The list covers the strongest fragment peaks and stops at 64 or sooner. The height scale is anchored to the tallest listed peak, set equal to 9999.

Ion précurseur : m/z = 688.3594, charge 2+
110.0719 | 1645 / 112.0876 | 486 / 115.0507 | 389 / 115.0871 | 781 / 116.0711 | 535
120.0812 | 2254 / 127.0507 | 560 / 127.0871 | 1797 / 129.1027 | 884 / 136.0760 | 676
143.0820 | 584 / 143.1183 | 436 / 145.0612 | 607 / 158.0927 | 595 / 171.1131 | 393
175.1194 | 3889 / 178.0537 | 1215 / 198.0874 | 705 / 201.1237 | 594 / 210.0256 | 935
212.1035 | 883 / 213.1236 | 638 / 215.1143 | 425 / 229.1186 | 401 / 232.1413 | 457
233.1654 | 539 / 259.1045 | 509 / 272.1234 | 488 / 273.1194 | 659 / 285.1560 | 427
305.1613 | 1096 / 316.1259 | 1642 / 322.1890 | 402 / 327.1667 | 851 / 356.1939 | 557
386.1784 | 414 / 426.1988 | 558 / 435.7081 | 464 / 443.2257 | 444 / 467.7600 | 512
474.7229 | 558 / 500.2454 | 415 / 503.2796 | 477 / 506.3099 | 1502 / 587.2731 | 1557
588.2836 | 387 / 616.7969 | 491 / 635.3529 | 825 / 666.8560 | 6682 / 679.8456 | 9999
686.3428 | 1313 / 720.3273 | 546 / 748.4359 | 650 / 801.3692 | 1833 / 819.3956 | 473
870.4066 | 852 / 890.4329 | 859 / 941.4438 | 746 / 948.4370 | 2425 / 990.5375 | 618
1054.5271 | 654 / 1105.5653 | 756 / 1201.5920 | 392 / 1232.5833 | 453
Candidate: [Carbamyl]-ARDNQIEALFR (prob. 70%)
Neutral mass: 1374.704 Da
Marked peaks:
- y1, 175.1194
- y2, 322.1890
- y4, 506.3099
- y5, 635.3529
- y6, 748.4359
- y8, 990.5375
- y9, 1105.5653
- b1, 115.0507
- b3, 386.1784
- b7, 870.4066
- b7++, 435.7081
- b8, 941.4438
- b9, 1054.5271
- b10, 1201.5920
- y1-NH3, 158.0927
- y2-NH3, 305.1613
- precursor-NH3++, 679.8456
- internal-NQI, 356.1939
- immonium R-NH3, 112.0876
- immonium F, 120.0812

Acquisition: Organism of origin: Candidatus Nitrospira inopinata. The peptides result from digestion with trypsin. Measured on Q Exactive HF (HCD).